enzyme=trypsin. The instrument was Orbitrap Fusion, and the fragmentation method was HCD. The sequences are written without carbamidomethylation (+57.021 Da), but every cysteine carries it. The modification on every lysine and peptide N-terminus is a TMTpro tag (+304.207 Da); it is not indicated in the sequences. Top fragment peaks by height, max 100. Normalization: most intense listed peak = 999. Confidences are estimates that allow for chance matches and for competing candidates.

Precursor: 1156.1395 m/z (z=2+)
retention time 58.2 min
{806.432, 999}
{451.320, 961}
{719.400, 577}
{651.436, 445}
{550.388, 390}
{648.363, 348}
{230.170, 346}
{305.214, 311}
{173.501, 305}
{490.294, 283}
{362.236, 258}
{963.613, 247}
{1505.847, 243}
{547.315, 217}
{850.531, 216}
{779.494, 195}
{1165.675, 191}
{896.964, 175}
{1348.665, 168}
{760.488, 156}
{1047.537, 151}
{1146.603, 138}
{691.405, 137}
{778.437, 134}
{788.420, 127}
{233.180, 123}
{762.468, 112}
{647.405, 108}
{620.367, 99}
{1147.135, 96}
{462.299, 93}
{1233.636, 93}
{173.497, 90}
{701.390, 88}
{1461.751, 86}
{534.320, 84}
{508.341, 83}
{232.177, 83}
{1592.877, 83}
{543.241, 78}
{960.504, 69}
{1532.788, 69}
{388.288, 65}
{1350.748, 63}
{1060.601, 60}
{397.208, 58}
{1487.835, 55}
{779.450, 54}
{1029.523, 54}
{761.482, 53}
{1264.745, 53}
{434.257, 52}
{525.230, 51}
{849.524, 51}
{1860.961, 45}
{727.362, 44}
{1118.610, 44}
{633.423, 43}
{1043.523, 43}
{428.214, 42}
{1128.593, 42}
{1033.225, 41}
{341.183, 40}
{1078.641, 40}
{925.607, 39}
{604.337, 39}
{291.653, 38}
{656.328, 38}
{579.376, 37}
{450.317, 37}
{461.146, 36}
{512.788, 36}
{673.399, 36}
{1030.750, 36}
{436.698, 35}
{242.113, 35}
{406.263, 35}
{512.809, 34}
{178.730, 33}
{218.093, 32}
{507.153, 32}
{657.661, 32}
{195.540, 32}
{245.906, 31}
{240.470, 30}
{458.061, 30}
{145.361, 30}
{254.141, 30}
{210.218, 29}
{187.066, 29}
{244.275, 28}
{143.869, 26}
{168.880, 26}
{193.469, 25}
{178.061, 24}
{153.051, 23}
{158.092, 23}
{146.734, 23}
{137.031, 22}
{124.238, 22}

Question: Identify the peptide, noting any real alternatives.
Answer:
1. GQGTASPGSVSDLAQTVK | 0.99

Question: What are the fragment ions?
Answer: 451.320 = y(1) +K; 550.388 = y(2) +V; 651.436 = y(3) +T; 779.494 = y(4) +Q; 850.531 = y(5) +A; 963.613 = y(6) +L; 1078.641 = y(7) +D; 1165.675 = y(8) +S; 1264.745 = y(9) +V; 1505.847 = y(12) +PGS; 1592.877 = y(13) +S; 362.236 = b(1) +G; 490.294 = b(2) +Q; 547.315 = b(3) +G; 648.363 = b(4) +T; 719.400 = b(5) +A; 806.432 = b(6) +S; 960.504 = b(8) +PG; 1047.537 = b(9) +S; 1146.603 = b(10) +V; 1233.636 = b(11) +S; 1348.665 = b(12) +D; 1461.751 = b(13) +L; 1532.788 = b(14) +A; 1860.961 = b(17) +QTV; 633.423 = y(3)-H2O; 761.482 = y(4)-H2O; 762.468 = y(4)-NH3; 1487.835 = y(12)-H2O; 701.390 = b(5)-H2O; 788.420 = b(6)-H2O; 1029.523 = b(9)-H2O; 1128.593 = b(10)-H2O; 462.299 = a(2); 620.367 = a(4); 691.405 = a(5); 778.437 = a(6); 1118.610 = a(10); 1147.135 = prec-H2O^2; 242.113 = internal-SPG; 341.183 = internal-PGSV; 428.214 = internal-DLAQ; 543.241 = internal-PGSVSD; 305.214 = intact tag

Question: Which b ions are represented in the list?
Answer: b1, b2, b3, b4, b5, b6, b8, b9, b10, b11, b12, b13, b14 and b17.